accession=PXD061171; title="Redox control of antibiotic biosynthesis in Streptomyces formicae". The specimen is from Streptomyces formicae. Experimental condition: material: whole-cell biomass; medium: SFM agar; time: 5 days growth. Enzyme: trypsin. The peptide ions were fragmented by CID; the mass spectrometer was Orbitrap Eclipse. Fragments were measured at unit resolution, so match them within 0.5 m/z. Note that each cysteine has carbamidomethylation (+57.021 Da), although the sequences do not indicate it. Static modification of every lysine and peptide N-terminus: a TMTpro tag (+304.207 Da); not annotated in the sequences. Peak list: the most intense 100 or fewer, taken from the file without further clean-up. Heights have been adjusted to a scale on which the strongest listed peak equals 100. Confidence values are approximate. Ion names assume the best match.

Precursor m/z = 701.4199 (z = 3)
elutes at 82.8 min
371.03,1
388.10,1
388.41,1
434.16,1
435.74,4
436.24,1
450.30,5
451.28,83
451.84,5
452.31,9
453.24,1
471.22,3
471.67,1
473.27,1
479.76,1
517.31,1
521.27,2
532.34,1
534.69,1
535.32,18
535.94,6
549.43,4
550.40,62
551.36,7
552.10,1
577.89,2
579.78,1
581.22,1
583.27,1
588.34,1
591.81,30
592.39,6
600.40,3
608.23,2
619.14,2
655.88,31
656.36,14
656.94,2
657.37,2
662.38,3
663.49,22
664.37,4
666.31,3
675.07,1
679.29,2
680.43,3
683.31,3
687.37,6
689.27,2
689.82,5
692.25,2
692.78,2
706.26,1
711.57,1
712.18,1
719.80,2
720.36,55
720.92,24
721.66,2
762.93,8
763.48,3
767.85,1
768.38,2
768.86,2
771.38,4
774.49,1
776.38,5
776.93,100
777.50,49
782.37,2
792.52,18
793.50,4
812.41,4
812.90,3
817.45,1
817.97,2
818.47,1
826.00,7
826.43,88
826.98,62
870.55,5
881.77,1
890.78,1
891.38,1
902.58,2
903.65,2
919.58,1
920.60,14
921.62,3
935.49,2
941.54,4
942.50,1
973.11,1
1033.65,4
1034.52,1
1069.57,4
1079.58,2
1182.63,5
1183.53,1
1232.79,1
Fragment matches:
y1: 451.28
y2: 550.40
y3: 663.49
y4: 792.52
y5: 920.60
y6: 1033.65
b4: 771.38
b5: 870.55
b5++: 435.74
b6: 941.54
b6++: 471.22
b7: 1069.57
b7++: 535.32
b8: 1182.63
b8++: 591.81
b9++: 655.88
b10++: 720.36
b11++: 776.93
b12++: 826.43
y5-NH3: 903.65
y2 M+1: 551.36
y3 M+1: 664.37
y4 M+1: 793.50
y5 M+1: 921.62
b6 M+1: 942.50
y6 M+1: 1034.52
b8 M+1: 1183.53
Peptide call: EHTVVAQLQELVK
P(correct): 99%
Formula: C82[13C]14H162N20[15N]4O27; Calculated mass: 2101.2392 Da; Matched intensity: 65%; Bonds covered: 9 of 12; Observed mass: 2101.238 Da